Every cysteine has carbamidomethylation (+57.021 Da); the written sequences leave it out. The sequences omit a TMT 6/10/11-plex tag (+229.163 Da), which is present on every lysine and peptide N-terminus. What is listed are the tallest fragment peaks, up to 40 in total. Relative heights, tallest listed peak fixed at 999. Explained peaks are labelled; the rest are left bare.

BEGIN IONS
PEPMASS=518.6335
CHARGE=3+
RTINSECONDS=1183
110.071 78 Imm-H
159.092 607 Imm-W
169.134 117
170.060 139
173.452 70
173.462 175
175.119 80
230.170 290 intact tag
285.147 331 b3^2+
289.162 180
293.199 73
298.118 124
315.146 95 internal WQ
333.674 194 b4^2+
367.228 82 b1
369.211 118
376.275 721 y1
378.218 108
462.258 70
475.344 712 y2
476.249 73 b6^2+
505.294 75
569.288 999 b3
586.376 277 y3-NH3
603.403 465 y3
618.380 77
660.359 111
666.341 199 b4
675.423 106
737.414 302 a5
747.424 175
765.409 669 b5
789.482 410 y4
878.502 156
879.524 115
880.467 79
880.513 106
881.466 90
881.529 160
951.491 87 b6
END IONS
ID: HSDPVWQVK (very strong)
PTMs: only the fixed ones
Precursor mass error: +1.2 ppm
Intensity explained: 72%
Bond coverage: 7 of 8
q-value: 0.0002
Source protein: Dynein axonemal intermediate chain 1 (DNAI1, Q9UI46)

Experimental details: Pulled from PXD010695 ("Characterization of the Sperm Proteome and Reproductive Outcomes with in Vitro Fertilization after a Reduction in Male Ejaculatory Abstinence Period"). Species of origin: Homo sapiens. Recorded for this sample: material: sperm from semen; clinical group: normal. Protease used: trypsin. Instrument: Orbitrap Fusion; fragmentation: HCD.